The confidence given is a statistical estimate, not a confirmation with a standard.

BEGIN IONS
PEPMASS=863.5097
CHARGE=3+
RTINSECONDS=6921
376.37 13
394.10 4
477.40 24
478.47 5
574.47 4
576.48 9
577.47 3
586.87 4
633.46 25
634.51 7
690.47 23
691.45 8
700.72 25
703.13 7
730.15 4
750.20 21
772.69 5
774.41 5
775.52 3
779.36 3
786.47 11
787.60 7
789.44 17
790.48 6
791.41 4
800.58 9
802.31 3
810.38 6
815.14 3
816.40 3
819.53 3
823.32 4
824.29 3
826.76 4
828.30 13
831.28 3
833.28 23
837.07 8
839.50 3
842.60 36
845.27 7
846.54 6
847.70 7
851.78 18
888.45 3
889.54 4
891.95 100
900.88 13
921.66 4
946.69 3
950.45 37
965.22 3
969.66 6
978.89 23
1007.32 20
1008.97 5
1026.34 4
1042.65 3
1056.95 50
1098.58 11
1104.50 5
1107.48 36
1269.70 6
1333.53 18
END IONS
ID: [TMT6plex]-SGTVTVAQQAQVVTTVVGGVTK[TMT6plex]
Probability correct: 90%
Modifications: a TMT 6/10/11-plex tag on the N-terminus and a TMT 6/10/11-plex tag on K22 | Calculated mass: 2587.4951 Da | Error: +4.7 ppm | Matched intensity: 51% | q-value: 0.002 | Precursor neutral mass: 2587.507 Da | Order not fixed by the main ion series: S1-V4, T5-V6, A7-V13, T15-V16
Assignments:
  376.37 y1
  477.40 y2
  478.47 y2 iso1
  574.47 b4
  576.48 y3
  577.47 y3 iso1
  633.46 y4
  634.51 y4 iso1
  690.47 y5
  691.45 y5 iso1
  700.72 b12²⁺ or y12-NH3²⁺
  750.20 b13²⁺
  774.41 b6
  789.44 y6
  790.48 y6 iso1
  800.58 b14²⁺
  900.88 b16²⁺
  950.45 b17²⁺
  969.66 b18-H2O²⁺
  978.89 b18²⁺
  1007.32 b19²⁺
  1056.95 b20²⁺
  1107.48 b21²⁺

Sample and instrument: The sample was prepared from Homo sapiens. Experimental condition: run type: fraction series; material: hiPSC-derived pancreatic endocrine cells and adult pancreatic islets (mixed in TMT pool); extract: basic pH reversed-phase peptide fraction. Peptides were produced with trypsin as the protease. The mass spectrometer used was Orbitrap Fusion, with CID as the fragmentation method. Fragment m/z values are accurate only to about 0.5.